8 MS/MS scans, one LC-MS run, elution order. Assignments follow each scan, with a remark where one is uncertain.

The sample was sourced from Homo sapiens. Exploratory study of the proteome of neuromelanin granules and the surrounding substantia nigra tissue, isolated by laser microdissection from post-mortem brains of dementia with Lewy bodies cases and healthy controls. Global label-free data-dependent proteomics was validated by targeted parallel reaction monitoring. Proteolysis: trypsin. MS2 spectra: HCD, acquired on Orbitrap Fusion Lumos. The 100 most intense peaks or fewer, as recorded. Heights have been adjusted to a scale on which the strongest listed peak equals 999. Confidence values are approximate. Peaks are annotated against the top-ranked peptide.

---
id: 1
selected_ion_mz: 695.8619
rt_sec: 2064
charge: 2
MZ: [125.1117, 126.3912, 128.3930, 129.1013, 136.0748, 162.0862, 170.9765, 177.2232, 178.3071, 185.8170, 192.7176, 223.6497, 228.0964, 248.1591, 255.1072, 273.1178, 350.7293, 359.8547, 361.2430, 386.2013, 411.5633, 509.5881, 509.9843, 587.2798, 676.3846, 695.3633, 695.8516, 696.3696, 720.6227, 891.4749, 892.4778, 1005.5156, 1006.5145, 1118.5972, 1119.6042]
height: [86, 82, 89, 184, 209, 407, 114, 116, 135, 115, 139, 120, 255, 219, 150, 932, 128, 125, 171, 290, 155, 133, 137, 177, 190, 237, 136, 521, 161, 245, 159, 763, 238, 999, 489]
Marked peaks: 248.1591 y2, 361.2430 y3, 676.3846 y6, 891.4749 y8, 1005.5156 y9, 1118.5972 y10, 273.1178 b2, 386.2013 b3, 587.2798 b5, 129.1013 y1-H2O, 255.1072 b2-H2O, 892.4778 y8 isotope, 1006.5145 y9 isotope, 1119.6042 y10 isotope
Potential peptides:
  [Carbamidomethyl]-SQLNSQSVEITK: 0.75
Neutral mass: 1389.709 Da

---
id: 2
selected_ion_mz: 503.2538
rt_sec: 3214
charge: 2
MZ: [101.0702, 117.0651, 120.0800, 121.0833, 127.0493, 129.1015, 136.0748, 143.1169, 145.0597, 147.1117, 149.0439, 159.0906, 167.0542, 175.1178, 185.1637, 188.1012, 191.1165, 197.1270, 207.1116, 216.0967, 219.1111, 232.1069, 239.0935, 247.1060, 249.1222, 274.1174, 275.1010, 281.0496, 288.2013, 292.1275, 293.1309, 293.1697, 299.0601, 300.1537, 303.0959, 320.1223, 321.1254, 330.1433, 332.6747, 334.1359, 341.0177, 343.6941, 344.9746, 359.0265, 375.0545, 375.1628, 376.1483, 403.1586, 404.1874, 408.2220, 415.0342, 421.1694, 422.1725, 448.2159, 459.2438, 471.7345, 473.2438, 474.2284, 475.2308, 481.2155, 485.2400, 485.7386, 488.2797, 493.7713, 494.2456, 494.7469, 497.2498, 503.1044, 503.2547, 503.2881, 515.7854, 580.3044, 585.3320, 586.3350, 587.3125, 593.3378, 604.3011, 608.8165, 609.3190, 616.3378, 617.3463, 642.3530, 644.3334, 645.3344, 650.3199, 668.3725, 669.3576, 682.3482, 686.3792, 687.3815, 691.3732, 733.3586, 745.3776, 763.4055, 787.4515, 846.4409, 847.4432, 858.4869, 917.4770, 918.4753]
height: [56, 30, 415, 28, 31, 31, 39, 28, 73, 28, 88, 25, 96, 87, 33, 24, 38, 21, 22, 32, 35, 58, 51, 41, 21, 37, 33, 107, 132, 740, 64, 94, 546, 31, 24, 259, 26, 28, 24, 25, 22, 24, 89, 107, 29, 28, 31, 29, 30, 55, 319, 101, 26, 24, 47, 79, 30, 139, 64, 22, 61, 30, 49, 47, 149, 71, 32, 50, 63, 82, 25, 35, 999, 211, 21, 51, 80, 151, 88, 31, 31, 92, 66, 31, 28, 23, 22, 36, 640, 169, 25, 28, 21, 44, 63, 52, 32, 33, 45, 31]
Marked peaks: 175.1178 y1, 288.2013 y2, 488.2797 y4, 585.3320 y5, 293.1697 y5^2, 686.3792 y6, 343.6941 y6^2, 320.1223 b2, 421.1694 b3, 668.3725 y6-H2O, 669.3576 y6-NH3, 408.2220 y7-H2O^2, 403.1586 b3-H2O, 145.0597 a1, 292.1275 a2, 494.2456 prec-H2O^2, 503.2547 prec^2, 249.1222 internal-FT, 120.0800 immonium F, 121.0833 immonium F isotope, 293.1309 a2 isotope, 321.1254 b2 isotope, 422.1725 b3 isotope, 494.7469 prec-H2O^2 isotope, 586.3350 y5 isotope, 687.3815 y6 isotope
Potential peptides:
  [Carbamidomethyl]-DFTPAELR: 0.25
  D[Carbamidomethyl]FTPAELR: 0.15
The site of the modification is ambiguous.
Neutral mass: 1004.493 Da

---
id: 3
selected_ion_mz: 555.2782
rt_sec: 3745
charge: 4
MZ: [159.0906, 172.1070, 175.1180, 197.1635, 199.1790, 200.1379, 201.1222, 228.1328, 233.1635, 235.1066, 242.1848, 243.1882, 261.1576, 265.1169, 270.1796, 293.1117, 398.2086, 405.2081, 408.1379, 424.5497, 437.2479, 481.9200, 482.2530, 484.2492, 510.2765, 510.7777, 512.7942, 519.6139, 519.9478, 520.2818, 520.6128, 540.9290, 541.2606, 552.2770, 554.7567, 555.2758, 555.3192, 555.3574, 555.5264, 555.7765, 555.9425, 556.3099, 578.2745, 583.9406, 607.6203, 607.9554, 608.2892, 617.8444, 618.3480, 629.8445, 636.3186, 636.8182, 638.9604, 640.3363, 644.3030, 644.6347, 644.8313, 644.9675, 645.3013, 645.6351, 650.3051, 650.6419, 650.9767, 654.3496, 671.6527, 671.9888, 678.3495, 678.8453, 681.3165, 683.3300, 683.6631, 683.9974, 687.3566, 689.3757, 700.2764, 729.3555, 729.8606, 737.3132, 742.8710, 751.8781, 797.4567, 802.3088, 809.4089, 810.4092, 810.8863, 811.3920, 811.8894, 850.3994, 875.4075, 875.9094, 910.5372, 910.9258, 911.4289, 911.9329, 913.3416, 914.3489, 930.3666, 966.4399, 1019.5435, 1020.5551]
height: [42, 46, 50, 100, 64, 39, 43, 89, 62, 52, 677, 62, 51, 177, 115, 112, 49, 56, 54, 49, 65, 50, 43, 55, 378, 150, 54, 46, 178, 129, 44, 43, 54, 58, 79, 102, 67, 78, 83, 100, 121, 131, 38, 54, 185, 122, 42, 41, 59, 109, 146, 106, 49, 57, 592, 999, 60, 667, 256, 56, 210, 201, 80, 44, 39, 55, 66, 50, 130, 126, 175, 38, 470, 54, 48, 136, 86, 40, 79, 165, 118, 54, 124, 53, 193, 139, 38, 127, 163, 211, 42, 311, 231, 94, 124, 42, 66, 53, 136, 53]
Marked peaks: 175.1180 y1, 437.2479 y3, 552.2770 y4, 681.3165 y5, 809.4089 y6, 405.2081 y6^2, 1019.5435 y8, 510.2765 y8^2, 636.3186 y10^2, 424.5497 y10^3, 729.3555 y11^2, 810.8863 y12^2, 540.9290 y12^3, 875.4075 y13^2, 583.9406 y13^3, 910.9258 y14^2, 607.6203 y14^3, 650.3051 y15^3, 683.3300 y16^3, 270.1796 b2, 966.4399 y15-NH3^2, 242.1848 a2, 555.2758 prec^4, 159.0906 immonium W, 243.1882 a2 isotope, 510.7777 y8^2 isotope, 541.2606 y12^3 isotope, 555.5264 prec^4 isotope, 555.7765 prec^4 2nd isotope, 607.9554 y14^3 isotope, 608.2892 y14^3 2nd isotope, 636.8182 y10^2 isotope, 650.6419 y15^3 isotope, 650.9767 y15^3 2nd isotope, 683.6631 y16^3 isotope, 683.9974 y16^3 2nd isotope, 729.8606 y11^2 isotope, 810.4092 y6 isotope, 811.3920 y12^2 isotope, 811.8894 y12^2 2nd isotope, 875.9094 y13^2 isotope, 911.4289 y14^2 isotope, 911.9329 y14^2 2nd isotope, 1020.5551 y8 isotope
Potential peptides:
  [Carbamidomethyl]-LVQAEYWHDPIKEDVYR: 0.70
Neutral mass: 2217.084 Da

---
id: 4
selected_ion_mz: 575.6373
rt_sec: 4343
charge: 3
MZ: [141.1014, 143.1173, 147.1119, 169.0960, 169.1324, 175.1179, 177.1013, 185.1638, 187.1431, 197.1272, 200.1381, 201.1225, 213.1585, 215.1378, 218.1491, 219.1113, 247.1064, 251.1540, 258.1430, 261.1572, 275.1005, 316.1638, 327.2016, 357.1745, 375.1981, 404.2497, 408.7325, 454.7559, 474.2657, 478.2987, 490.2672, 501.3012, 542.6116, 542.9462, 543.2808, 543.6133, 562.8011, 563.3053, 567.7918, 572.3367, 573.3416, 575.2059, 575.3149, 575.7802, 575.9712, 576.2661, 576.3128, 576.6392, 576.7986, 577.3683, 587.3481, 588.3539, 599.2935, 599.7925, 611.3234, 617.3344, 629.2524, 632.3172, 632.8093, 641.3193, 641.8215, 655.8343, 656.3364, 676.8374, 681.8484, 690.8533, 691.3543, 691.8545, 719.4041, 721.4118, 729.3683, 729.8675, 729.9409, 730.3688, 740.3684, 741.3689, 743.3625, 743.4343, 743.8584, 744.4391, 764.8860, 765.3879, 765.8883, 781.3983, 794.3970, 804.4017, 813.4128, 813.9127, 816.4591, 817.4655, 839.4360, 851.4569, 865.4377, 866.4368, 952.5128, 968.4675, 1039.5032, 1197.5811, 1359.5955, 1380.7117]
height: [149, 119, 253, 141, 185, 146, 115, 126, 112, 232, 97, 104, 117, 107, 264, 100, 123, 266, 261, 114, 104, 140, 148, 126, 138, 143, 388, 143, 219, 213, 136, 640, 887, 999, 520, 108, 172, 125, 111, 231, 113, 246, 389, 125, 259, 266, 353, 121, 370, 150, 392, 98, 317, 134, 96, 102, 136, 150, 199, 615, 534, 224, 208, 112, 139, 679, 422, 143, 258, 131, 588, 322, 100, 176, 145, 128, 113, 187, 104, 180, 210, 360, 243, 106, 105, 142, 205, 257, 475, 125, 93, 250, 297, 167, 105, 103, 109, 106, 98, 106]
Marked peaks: 175.1179 y1, 611.3234 y4, 740.3684 y5, 839.4360 y6, 968.4675 y7, 1039.5032 y8, 1197.5811 y10, 599.2935 y10^2, 655.8343 y11^2, 729.3683 y12^2, 764.8860 y13^2, 813.4128 y14^2, 542.6116 y14^3, 197.1272 b2, 804.4017 y14-H2O^2, 169.1324 a2, 542.9462 y14^3 isotope, 543.2808 y14^3 2nd isotope, 543.6133 y14^3 3rd isotope, 599.7925 y10^2 isotope, 656.3364 y11^2 isotope, 729.8675 y12^2 isotope, 730.3688 y12^2 2nd isotope, 741.3689 y5 isotope, 765.3879 y13^2 isotope, 765.8883 y13^2 2nd isotope, 813.9127 y14^2 isotope
Potential peptides:
  VPAFLSAAEVEEH[Carbamidomethyl]LR: 0.60
  VPAFLSAAEVEE[Carbamidomethyl]HLR: 0.15
The site of the modification is ambiguous.
Neutral mass: 1723.890 Da

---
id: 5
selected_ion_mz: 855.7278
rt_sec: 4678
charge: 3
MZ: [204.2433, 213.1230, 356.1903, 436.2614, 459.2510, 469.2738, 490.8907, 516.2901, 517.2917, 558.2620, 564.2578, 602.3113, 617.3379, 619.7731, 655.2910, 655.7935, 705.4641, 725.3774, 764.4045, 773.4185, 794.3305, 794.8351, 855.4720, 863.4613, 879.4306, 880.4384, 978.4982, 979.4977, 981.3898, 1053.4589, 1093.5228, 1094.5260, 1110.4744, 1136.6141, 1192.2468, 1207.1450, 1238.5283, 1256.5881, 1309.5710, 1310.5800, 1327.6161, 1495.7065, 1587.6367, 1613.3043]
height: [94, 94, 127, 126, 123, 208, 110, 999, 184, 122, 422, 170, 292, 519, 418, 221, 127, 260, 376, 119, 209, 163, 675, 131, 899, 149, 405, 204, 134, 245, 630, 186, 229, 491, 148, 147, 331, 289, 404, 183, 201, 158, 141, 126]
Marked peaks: 516.2901 y4, 617.3379 y5, 764.4045 y6, 879.4306 y7, 978.4982 y8, 1093.5228 y9, 1256.5881 y10, 1327.6161 y11, 558.2620 b4, 1053.4589 b9, 1110.4744 b10, 1238.5283 b11, 619.7731 b11^2, 1309.5710 b12, 655.2910 b12^2, 794.3305 b14^2, 517.2917 y4 isotope, 655.7935 b12^2 isotope, 794.8351 b14^2 isotope, 880.4384 y7 isotope, 979.4977 y8 isotope, 1094.5260 y9 isotope, 1310.5800 b12 isotope
Potential peptides:
  VTYH[Carbamidomethyl]PDGPEGQAYDVDFTPPFR: 0.45
  [Carbamidomethyl]-VTYHPDGPEGQAYDVDFTPPFR: 0.15
The site of the modification is ambiguous.
Neutral mass: 2564.162 Da

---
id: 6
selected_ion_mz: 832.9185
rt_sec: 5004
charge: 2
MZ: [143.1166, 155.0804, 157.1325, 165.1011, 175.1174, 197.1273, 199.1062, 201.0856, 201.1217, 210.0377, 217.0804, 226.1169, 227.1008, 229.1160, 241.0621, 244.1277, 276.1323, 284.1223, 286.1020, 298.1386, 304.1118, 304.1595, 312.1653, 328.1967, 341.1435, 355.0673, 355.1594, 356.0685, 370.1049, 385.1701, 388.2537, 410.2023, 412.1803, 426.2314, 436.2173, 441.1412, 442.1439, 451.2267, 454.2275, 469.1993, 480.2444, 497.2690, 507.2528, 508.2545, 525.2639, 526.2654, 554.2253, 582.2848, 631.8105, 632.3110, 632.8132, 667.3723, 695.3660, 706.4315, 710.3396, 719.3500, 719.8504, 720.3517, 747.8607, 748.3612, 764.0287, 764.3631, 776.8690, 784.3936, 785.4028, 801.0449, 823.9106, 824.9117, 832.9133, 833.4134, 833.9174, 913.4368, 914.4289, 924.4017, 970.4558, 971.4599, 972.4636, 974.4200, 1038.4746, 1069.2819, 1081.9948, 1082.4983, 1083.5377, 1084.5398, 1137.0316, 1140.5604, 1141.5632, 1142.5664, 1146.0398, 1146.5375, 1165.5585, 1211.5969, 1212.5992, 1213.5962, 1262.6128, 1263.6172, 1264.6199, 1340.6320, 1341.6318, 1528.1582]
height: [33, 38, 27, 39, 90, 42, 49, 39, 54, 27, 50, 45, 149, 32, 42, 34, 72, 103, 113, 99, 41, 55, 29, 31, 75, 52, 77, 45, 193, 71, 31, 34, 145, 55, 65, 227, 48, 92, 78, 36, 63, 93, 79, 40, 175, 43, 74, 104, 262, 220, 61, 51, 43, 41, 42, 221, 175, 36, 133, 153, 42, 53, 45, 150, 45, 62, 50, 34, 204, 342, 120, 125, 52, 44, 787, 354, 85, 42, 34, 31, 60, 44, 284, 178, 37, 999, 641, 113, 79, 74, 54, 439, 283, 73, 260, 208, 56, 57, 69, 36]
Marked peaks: no ion series assigned
Potential peptides: not identified
Neutral mass: 1663.822 Da

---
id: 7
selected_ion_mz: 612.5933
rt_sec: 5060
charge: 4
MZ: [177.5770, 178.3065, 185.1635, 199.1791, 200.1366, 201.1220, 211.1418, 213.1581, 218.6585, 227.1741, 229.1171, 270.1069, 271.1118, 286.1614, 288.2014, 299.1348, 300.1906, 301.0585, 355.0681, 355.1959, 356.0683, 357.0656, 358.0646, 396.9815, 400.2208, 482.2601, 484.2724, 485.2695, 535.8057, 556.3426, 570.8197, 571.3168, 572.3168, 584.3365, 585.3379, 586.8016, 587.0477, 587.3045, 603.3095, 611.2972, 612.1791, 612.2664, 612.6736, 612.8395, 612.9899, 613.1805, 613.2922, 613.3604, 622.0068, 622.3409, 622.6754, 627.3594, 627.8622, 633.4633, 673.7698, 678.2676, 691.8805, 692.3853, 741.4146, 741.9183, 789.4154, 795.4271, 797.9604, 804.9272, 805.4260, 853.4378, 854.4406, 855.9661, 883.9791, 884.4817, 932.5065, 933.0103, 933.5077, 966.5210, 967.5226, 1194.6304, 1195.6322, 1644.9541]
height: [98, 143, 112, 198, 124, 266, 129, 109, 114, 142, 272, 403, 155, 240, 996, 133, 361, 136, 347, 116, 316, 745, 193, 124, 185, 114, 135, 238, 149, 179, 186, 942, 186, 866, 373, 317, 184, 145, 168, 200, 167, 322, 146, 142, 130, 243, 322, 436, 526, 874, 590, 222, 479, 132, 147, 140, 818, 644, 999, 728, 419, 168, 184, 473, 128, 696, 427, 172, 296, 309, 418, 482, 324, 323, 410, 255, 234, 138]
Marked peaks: 288.2014 y2, 571.3168 y5, 286.1614 y5^2, 570.8197 y11^2, 627.3594 y12^2, 691.8805 y13^2, 741.4146 y14^2, 797.9604 y15^2, 883.9791 y17^2, 932.5065 y18^2, 622.0068 y18^3, 200.1366 b2, 485.2695 b4, 584.3365 b5, 853.4378 b8, 966.5210 b9, 1194.6304 b11, 556.3426 a5, 185.1635 internal-IV-CO, 201.1220 internal-DI-CO, 213.1581 internal-IV, 229.1171 internal-DI, 270.1069 internal-PGD, 482.2601 internal-D[Carbamidomethyl]IVP, 611.2972 internal-PGDIVE, 271.1118 internal-PGD isotope, 572.3168 y5 isotope, 585.3379 b5 isotope, 622.3409 y18^3 isotope, 622.6754 y18^3 2nd isotope, 692.3853 y13^2 isotope, 741.9183 y14^2 isotope, 854.4406 b8 isotope, 884.4817 y17^2 isotope, 933.0103 y18^2 isotope, 933.5077 y18^2 2nd isotope, 1195.6322 b11 isotope
Potential peptides:
  AKD[Carbamidomethyl]IVPGDIVEIAVGDKVPADIR: 0.45
  [Carbamidomethyl]-AKDIVPGDIVEIAVGDKVPADIR: 0.15
  AK[Carbamidomethyl]DIVPGDIVEIAVGDKVPADIR: 0.15
The site of the modification is ambiguous.
Neutral mass: 2446.344 Da

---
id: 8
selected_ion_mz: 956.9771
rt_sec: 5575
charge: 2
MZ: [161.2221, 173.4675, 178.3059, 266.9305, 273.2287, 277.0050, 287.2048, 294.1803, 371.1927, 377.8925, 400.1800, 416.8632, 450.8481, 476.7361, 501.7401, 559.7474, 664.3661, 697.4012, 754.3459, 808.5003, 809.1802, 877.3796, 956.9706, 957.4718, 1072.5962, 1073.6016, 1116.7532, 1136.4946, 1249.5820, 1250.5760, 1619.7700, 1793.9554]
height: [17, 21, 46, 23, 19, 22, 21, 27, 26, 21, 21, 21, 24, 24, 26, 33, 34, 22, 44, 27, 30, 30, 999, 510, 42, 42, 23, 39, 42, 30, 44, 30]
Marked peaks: no ion series assigned
Potential peptides: no confident match
Neutral mass: 1911.940 Da